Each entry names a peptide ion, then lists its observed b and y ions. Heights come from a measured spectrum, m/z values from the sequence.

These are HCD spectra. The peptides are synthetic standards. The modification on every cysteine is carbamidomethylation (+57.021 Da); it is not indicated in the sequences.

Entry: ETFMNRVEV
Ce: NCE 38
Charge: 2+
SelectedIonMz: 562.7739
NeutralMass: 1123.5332
mass_to_charge: [118.086, 231.098, 247.129, 374.195, 378.166, 502.298, 616.341, 747.382, 779.350, 878.419, 894.450, 995.498, 1007.461]
abundance: [214, 123, 22, 34, 23, 154, 851, 1000, 105, 51, 798, 64, 27]
annotation: ["y1", "b2", "y2", "y6++", "b3", "y4", "y5", "y6", "b6", "b7", "y7", "y8", "b8"]

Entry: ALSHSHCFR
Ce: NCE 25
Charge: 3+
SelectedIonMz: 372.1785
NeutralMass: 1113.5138
mass_to_charge: [175.119, 185.128, 310.142, 353.658, 422.188, 465.704, 482.218, 522.246, 619.277, 706.309]
abundance: [132, 140, 23, 78, 241, 1000, 170, 313, 248, 461]
annotation: ["y1", "b2", "y4++", "y5++", "y6++", "y7++", "y3", "y8++", "y4", "y5"]

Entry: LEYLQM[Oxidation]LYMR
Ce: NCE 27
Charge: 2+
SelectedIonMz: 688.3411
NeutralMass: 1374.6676
mass_to_charge: [175.119, 243.134, 306.159, 406.197, 429.204, 469.223, 485.746, 519.281, 567.278, 582.307, 729.342, 857.401, 970.485, 1133.548, 1262.591]
abundance: [246, 823, 195, 574, 180, 312, 165, 47, 632, 188, 410, 1000, 590, 841, 105]
annotation: ["y1", "b2", "y2", "b3", "y6++", "y3", "y7++", "b4", "y8++", "y4", "y5", "y6", "y7", "y8", "y9"]

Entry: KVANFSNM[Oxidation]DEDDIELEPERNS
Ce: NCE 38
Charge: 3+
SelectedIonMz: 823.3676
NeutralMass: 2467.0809
mass_to_charge: [106.050, 220.093, 228.171, 299.208, 301.648, 376.194, 413.251, 422.712, 454.718, 487.233, 505.237, 512.232, 560.319, 576.753, 602.289, 634.267, 647.351, 691.780, 731.332, 761.394, 844.416, 908.429, 973.458, 1023.456, 1086.543, 1152.499, 1201.570, 1316.596, 1382.553]
abundance: [12, 16, 28, 63, 107, 143, 31, 7, 16, 16, 69, 29, 66, 12, 1000, 9, 43, 14, 233, 45, 281, 26, 197, 42, 31, 10, 20, 12, 35]
annotation: ["y1", "y2", "b2", "b3", "y5++", "y3", "b4", "y7++", "b8++", "y8++", "y4", "b9++", "b5", "b10++", "y5", "b11++", "b6", "b12++", "y6", "b7", "y7", "b8", "y8", "b9", "y9", "b10", "y10", "y11", "b12"]

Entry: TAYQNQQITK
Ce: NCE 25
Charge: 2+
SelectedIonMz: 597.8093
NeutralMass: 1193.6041
mass_to_charge: [147.113, 173.092, 248.160, 336.155, 361.245, 464.214, 489.303, 511.767, 547.285, 617.362, 731.405, 859.463, 1022.527]
abundance: [251, 440, 293, 219, 138, 79, 81, 1000, 158, 149, 575, 379, 374]
annotation: ["y1", "b2", "y2", "b3", "y3", "b4", "y4", "y8++", "y9++", "y5", "y6", "y7", "y8"]

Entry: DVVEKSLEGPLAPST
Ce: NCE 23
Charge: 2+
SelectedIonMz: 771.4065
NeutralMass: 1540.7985
mass_to_charge: [207.098, 215.103, 304.150, 314.171, 375.187, 443.214, 527.774, 571.309, 584.316, 585.324, 614.825, 619.835, 642.346, 658.341, 664.359, 668.361, 711.877, 771.425, 884.472, 900.467, 957.489, 971.504, 1054.542, 1099.599, 1167.626, 1228.642, 1238.663, 1327.710]
abundance: [17, 30, 1000, 25, 120, 22, 22, 10, 42, 32, 3, 58, 127, 12, 25, 25, 9, 117, 5, 124, 33, 12, 3, 11, 75, 16, 466, 4]
annotation: ["y2", "b2", "y3", "b3", "y4", "b4", "b10++", "b5", "b11++", "y6", "y12++", "b12++", "y7", "b6", "y13++", "b13++", "b14++", "b7", "y9", "b8", "b9", "y10", "b10", "y11", "b11", "y12", "b12", "y13"]

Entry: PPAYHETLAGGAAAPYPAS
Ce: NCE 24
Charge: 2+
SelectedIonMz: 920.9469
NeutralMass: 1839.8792
mass_to_charge: [106.050, 177.087, 266.150, 274.140, 429.213, 437.203, 490.745, 519.256, 534.256, 547.767, 566.272, 583.285, 605.293, 618.804, 654.323, 676.330, 695.315, 702.849, 747.367, 784.381, 796.362, 804.389, 832.907, 861.410, 868.426, 909.446, 932.447, 980.484, 1037.505, 1094.526, 1165.564, 1236.601, 1307.638, 1404.691, 1567.754]
abundance: [1, 7, 6, 1000, 85, 45, 4, 3, 569, 24, 13, 130, 136, 227, 307, 22, 15, 97, 4, 141, 11, 6, 28, 16, 73, 39, 10, 49, 16, 19, 57, 129, 574, 6, 220]
annotation: ["y1", "y2", "b3", "y3", "b4", "y4", "b9++", "b10++", "y5", "b11++", "b5", "b12++", "y6", "b13++", "b14++", "y7", "b6", "b15++", "y8", "b16++", "b7", "y9", "b17++", "y10", "b18++", "b8", "y11", "b9", "b10", "b11", "b12", "b13", "b14", "b15", "b16"]

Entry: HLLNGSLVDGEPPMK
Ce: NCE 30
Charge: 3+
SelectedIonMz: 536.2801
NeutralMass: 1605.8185
mass_to_charge: [147.113, 251.150, 472.259, 535.299, 622.331, 658.323, 735.415, 773.350, 872.418]
abundance: [562, 201, 950, 58, 416, 402, 477, 1000, 272]
annotation: ["y1", "b2", "y4", "b5", "b6", "y6", "b7", "y7", "y8"]